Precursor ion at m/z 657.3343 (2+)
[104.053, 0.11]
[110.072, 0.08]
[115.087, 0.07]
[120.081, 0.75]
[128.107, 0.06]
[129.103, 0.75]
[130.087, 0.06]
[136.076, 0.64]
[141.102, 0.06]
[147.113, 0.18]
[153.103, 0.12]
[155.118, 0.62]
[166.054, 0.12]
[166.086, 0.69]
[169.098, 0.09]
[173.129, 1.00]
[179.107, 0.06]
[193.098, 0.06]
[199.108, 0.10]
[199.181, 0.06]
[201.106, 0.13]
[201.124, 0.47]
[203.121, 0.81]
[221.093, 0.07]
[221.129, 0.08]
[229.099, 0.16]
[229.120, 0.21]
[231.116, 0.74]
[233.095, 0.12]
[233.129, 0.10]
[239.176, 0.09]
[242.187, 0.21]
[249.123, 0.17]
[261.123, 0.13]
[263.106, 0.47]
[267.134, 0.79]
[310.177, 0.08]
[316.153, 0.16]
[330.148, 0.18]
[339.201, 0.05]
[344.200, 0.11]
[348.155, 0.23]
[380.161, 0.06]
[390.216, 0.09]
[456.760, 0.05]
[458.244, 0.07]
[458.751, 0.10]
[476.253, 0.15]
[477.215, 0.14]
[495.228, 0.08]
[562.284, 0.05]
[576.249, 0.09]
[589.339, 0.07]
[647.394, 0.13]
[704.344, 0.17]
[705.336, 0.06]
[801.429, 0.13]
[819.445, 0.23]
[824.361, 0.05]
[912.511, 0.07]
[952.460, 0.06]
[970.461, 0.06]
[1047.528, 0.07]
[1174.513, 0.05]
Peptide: VMIKPYSPMTF, 99%
Modified residues: none
Calculated mass: 1312.6560 Da
Precursor error: -1.4 ppm
Observed mass: 1312.654 Da
Peptide ends: one end was not made by the enzyme
Residues the ladder does not order: V1-M2, K4-S7
What each peak is:
[104.053, 0.11] immonium M
[110.072, 0.08] ?
[115.087, 0.07] ?
[120.081, 0.75] immonium F
[128.107, 0.06] ?
[129.103, 0.75] ?
[130.087, 0.06] ?
[136.076, 0.64] immonium Y
[141.102, 0.06] ?
[147.113, 0.18] ?
[153.103, 0.12] ?
[155.118, 0.62] ?
[166.054, 0.12] ?
[166.086, 0.69] y1
[169.098, 0.09] ?
[173.129, 1.00] ?
[179.107, 0.06] ?
[193.098, 0.06] ?
[199.108, 0.10] ?
[199.181, 0.06] ?
[201.106, 0.13] internal PM-CO
[201.124, 0.47] ?
[203.121, 0.81] a2
[221.093, 0.07] ?
[221.129, 0.08] ?
[229.099, 0.16] internal PM
[229.120, 0.21] ?
[231.116, 0.74] b2
[233.095, 0.12] internal MT
[233.129, 0.10] internal PY-CO
[239.176, 0.09] ?
[242.187, 0.21] internal IK
[249.123, 0.17] y2-H2O
[261.123, 0.13] internal PY
[263.106, 0.47] ?
[267.134, 0.79] y2
[310.177, 0.08] ?
[316.153, 0.16] ?
[330.148, 0.18] internal PMT
[339.201, 0.05] ?
[344.200, 0.11] b3
[348.155, 0.23] internal PYS
[380.161, 0.06] y3-H2O
[390.216, 0.09] ?
[456.760, 0.05] ?
[458.244, 0.07] ?
[458.751, 0.10] b8 2+
[476.253, 0.15] internal KPYS
[477.215, 0.14] y4-H2O
[495.228, 0.08] y4
[562.284, 0.05] ?
[576.249, 0.09] internal PYSPM
[589.339, 0.07] ?
[647.394, 0.13] ?
[704.344, 0.17] ?
[705.336, 0.06] ?
[801.429, 0.13] b7-H2O
[819.445, 0.23] b7
[824.361, 0.05] y7-H2O
[912.511, 0.07] ?
[952.460, 0.06] y8-H2O
[970.461, 0.06] ?
[1047.528, 0.07] ?
[1174.513, 0.05] ?

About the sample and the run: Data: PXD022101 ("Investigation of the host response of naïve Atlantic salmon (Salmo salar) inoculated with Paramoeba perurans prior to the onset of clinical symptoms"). The sample comes from Salmo salar. The proteins were cleaved with trypsin. For these measurements the instrument was Q Exactive and fragmentation was done by HCD.